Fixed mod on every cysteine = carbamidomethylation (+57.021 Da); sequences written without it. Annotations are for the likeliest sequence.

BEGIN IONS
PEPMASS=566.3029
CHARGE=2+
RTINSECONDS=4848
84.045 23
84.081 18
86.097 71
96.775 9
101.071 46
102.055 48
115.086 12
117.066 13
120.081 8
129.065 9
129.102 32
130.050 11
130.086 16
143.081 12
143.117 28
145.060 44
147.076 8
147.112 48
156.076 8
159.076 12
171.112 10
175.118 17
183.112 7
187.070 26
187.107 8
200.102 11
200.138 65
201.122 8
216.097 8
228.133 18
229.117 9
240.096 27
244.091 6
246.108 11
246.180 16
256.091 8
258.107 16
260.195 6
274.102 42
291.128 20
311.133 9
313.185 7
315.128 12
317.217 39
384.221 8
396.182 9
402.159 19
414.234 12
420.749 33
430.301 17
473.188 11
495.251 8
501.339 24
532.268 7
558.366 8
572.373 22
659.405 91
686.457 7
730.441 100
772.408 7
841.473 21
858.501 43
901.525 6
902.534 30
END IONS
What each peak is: [(147.112, "y1 +K"), (246.180, "y2 +V"), (317.217, "y3 +A"), (430.301, "y4 +I"), (501.339, "y5 +A"), (572.373, "y6 +A"), (659.405, "y7 +S"), (730.441, "y8 +A"), (858.501, "y9 +Q"), (145.060, "b2 +SG"), (274.102, "b3 +E"), (402.159, "b4 +Q"), (129.102, "y1-H2O"), (130.086, "y1-NH3"), (841.473, "y9-NH3"), (420.749, "y9-H2O++"), (256.091, "b3-H2O"), (117.066, "a2"), (246.108, "a3"), (115.086, "internal-AA-CO"), (143.081, "internal-AA"), (143.117, "internal-AV-CO"), (159.076, "internal-AS"), (171.112, "internal-AV"), (187.070, "internal-GE"), (200.102, "internal-QA"), (240.096, "internal-EQ-H2O"), (258.107, "internal-EQ"), (315.128, "internal-GEQ"), (84.045, "imm. E-H2O"), (84.081, "imm. K-NH3"), (86.097, "imm. L/I"), (101.071, "imm. Q"), (102.055, "imm. E")]
Leading candidate: SGEQASAAIAVK [firm]
Precursor mass error: -1.7 ppm
Backbone bonds with an ion: 10 of 11
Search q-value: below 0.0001

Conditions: The sample: organism: Synechococcus; treatment: cyanophage infection. Proteins were proteolysed with trypsin. MS2 spectra: HCD, acquired on Q Exactive.